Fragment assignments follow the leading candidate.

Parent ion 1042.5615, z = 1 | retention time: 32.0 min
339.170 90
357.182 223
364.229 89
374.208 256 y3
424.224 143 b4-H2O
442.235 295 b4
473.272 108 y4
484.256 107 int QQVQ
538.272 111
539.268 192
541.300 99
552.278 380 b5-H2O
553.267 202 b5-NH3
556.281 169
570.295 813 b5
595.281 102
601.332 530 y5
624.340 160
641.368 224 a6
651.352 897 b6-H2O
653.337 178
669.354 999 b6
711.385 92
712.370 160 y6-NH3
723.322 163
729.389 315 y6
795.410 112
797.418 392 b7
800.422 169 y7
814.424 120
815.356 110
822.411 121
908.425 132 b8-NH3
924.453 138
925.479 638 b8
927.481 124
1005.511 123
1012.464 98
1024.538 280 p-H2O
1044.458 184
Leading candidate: ELAQQVQQV
Match confidence: 0.99
Molecular formula: C44H75N13O16; Calculated monoisotopic mass: 1041.5455 Da; Share of listed intensity explained: 72%; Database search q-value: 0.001

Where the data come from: The origin of the sample is Homo sapiens. No protease digestion was performed before the peptides were measured. Instrument: timsTOF SCP.